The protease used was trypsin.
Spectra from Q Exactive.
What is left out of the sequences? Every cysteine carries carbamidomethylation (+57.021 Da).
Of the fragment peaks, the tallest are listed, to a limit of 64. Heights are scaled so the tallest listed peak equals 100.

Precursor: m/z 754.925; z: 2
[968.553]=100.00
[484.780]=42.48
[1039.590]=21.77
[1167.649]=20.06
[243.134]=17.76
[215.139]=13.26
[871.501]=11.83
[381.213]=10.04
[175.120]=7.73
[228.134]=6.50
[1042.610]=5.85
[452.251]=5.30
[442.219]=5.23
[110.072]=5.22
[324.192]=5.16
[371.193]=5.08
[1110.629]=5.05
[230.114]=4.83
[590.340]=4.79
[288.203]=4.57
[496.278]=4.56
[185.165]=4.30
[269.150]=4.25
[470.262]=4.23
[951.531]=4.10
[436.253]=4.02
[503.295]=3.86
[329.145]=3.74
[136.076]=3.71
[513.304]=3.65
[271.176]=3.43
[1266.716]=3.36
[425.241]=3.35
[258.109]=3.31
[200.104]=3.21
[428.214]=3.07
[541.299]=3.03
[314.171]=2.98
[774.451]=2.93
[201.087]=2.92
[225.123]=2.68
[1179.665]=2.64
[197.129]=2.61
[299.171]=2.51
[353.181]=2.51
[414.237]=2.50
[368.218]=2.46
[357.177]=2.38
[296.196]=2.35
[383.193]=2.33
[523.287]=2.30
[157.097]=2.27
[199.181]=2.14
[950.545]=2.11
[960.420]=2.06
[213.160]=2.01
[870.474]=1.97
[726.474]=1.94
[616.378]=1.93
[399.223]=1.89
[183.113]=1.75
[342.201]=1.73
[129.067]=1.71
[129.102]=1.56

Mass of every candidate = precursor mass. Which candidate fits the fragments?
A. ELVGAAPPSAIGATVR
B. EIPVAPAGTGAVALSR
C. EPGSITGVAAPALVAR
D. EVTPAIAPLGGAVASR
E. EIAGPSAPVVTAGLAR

The answer is A, ELVGAAPPSAIGATVR.

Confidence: 0.99
Peak identities: 129.067 [internal-GA] | 129.102 [internal-VG-CO] | 157.097 [internal-VG] | 175.120 [y(1)] | 185.165 [internal-LV-CO] | 200.104 [internal-GAA] | 213.160 [internal-LV] | 215.139 [a(2)] | 225.123 [b(2)-H2O] | 228.134 [internal-VGA] | 230.114 [internal-GAT] | 243.134 [b(2)] | 299.171 [internal-VGAA] | 324.192 [b(3)-H2O] | 342.201 [b(3)] | 353.181 [internal-APPS] | 381.213 [b(4)-H2O] | 399.223 [b(4)] | 436.253 [y(9)^2] | 452.251 [b(5)-H2O] | 470.262 [b(5)] | 484.780 [y(10)^2] | 503.295 [y(5)] | 513.304 [a(6)] | 523.287 [b(6)-H2O] | 541.299 [b(6)] | 616.378 [y(6)] | 774.451 [y(8)] | 871.501 [y(9)] | 950.545 [y(10)-H2O] | 951.531 [y(10)-NH3] | 968.553 [y(10)] | 1039.590 [y(11)] | 1110.629 [y(12)] | 1167.649 [y(13)] | 1266.716 [y(14)]